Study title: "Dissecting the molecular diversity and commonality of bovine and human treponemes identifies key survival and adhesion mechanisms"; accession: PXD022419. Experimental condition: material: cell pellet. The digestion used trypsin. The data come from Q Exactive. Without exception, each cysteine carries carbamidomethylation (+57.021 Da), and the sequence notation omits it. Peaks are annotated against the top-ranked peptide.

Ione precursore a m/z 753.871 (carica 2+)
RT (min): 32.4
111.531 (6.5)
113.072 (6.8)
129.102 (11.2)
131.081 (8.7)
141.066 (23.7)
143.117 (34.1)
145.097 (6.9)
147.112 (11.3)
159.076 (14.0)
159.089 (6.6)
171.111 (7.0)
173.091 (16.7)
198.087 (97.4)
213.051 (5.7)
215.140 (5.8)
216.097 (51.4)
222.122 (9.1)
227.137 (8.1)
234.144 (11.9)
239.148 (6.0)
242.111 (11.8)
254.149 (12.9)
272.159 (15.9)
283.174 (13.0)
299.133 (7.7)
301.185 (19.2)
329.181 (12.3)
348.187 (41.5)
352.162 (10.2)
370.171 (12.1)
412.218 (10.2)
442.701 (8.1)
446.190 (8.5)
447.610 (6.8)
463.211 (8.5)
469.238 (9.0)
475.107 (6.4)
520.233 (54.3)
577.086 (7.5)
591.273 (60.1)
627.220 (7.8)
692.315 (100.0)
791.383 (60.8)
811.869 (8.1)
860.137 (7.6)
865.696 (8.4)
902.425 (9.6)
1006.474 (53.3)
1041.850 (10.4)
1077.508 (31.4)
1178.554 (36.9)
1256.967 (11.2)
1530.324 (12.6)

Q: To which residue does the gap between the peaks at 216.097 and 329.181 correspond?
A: That is a gap of 113.084, so it matches leucine or isoleucine (L/I) (residue mass 113.084).

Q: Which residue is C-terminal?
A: K, lysine.

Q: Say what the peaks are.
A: y1 +K 147.112; y2 +S 234.144; y3 +N 348.187; y4 +D 463.211; y5 +G 520.233; y6 +A 591.273; y7 +T 692.315; y8 +V 791.383; y10 +SQ 1006.474; y11 +A 1077.508; y12 +T 1178.554; b2 +GT 159.076; b3 +G 216.097; b4 +L 329.181; y1-H2O 129.102; y4-NH3 446.190; y9-NH3 902.425; b2-H2O 141.066; b3-H2O 198.087; b5-H2O 412.218; a2 131.081; a4 301.185; int. GL-CO 143.117; int. TA-CO 145.097; int. GL 171.111; int. TA 173.091; int. LT 215.140; int. TGL-H2O 254.149; int. TGL 272.159

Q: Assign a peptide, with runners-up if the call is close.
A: GTGLTASQVTAGDNSK
P(correct): 99%
Other candidates: none

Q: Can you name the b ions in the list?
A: b2, b3 and b4.

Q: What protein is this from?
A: Ig-like domain-containing protein (HMPREF9195_01375, A0AA87TGB8, Treponema medium), residues 1145 to 1160.

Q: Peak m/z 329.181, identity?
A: mz=329.181; ion=b4; description=the first 4 residues (GTGL), charge 1+

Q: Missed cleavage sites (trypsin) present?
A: No missed sites.